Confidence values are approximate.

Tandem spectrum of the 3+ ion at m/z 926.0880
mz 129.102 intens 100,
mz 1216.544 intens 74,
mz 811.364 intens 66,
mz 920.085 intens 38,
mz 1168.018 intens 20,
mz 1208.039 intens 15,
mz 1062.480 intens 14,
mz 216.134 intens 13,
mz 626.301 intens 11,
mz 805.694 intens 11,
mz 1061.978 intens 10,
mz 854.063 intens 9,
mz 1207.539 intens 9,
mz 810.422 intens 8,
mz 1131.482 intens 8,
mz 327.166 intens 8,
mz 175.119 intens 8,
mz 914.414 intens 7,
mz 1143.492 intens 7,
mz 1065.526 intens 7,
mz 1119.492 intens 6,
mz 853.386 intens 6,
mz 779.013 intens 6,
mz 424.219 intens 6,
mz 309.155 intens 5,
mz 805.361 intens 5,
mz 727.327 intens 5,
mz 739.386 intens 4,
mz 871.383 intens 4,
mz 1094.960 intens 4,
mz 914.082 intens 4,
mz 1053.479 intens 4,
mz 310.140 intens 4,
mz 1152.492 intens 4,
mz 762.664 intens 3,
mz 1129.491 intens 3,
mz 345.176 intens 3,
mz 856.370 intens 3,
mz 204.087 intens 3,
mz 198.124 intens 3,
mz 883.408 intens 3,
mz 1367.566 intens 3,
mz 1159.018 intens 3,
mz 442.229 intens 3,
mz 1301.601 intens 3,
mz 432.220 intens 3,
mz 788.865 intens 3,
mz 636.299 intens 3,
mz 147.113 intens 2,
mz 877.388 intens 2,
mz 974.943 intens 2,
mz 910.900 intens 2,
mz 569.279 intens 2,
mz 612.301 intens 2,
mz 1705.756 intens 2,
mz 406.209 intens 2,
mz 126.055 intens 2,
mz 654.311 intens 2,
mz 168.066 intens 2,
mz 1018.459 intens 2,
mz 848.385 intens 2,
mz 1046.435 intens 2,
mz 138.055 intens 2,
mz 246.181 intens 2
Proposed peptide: ESKPPDSSKDECM(ox)VKWCAIGHQER (more likely than not); else ESKPPDSSKDECMVKW(ox)CAIGHQER (less likely)
Protein match: Serotransferrin (TF, Q29443) | Species: Bos taurus | Neutral mass: 2775.242 Da
Assigned peaks under the best match:
175.119  y1+
432.220  y3+
569.279  y4+
626.301  y5+
739.386  y6+
810.422  y7+
788.865  y13++
1705.756  y14+
853.386  y14++
910.900  y15++
974.943  y16++
1018.459  y17++
1061.978  y18++
1119.492  y19++
1168.018  y20++
1216.544  y21++
811.364  y21+++
854.063  y22+++
345.176  b3+
442.229  b4+
654.311  b6+
1159.018  y20-H2O++
1207.539  y21-H2O++
1208.039  y21-NH3++
327.166  b3-H2O+
424.219  b4-H2O+
636.299  b6-H2O+
1053.479  b10-H2O+
920.085  parent-H2O+++
198.124  int SK-H2O
216.134  int SK
310.140  int PPD
612.301  int PPDSSK
1062.480  y18++ M+1

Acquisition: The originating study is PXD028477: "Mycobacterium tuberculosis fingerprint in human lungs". The study covers Homo sapiens and Mycobacterium tuberculosis H37Rv. Conditions of this sample: material: exhaled breath condensate; extract: total protein, trypsin digest. The peptides come from proteins digested with trypsin. Mass spectrometer used: Q Exactive HF-X.